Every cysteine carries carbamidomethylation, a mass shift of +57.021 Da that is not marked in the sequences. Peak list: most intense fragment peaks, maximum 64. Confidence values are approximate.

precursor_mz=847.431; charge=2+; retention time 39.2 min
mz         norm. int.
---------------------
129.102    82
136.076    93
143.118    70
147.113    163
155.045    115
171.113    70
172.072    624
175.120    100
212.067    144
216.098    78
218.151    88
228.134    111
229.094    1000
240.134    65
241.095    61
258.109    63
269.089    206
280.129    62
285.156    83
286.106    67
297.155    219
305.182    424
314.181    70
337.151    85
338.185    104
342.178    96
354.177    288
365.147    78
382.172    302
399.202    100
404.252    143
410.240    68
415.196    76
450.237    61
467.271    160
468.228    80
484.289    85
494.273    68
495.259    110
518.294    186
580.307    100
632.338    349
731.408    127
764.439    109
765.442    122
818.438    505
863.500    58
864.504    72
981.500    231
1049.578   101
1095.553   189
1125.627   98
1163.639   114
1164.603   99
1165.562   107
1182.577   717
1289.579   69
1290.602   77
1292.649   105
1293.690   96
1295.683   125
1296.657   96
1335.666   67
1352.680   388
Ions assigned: 147.113 y1 | 218.151 y2 | 305.182 y3 | 404.252 y4 | 518.294 y5 | 632.338 y6 | 731.408 y7 | 818.438 y8 | 981.500 y9 | 1095.553 y10 | 1182.577 y11 | 1352.680 y13 | 172.072 b2 | 229.094 b3 | 342.178 b4 | 399.202 b5 | 1290.602 b13 | 129.102 y1-18 | 1165.562 y11-17 | 1335.666 y13-17 | 155.045 b2-17 | 212.067 b3-17 | 382.172 b5-17 | 494.273 b6-18 | 495.259 b6-17 | 314.181 a4 | 143.118 int(GL-28) | 171.113 int(GL) | 228.134 int(GGL) | 285.156 int(GGLG) | 365.147 int(SNY) | 415.196 int(SVNN) | 136.076 Imm-Y
Proposed sequence: NGGLGLSNYSVNNVSAK
Confidence in the match: 0.99
Alternative assignments: none found
Modified residues: none
Formula: C71H116N22O26
Calculated monoisotopic mass: 1692.8431 Da
Cleavages seen: 15 of 16
Stretches of unproven order: N1-G2

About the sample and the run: Enzyme used for proteolysis: trypsin. For these spectra the fragmentation method was HCD.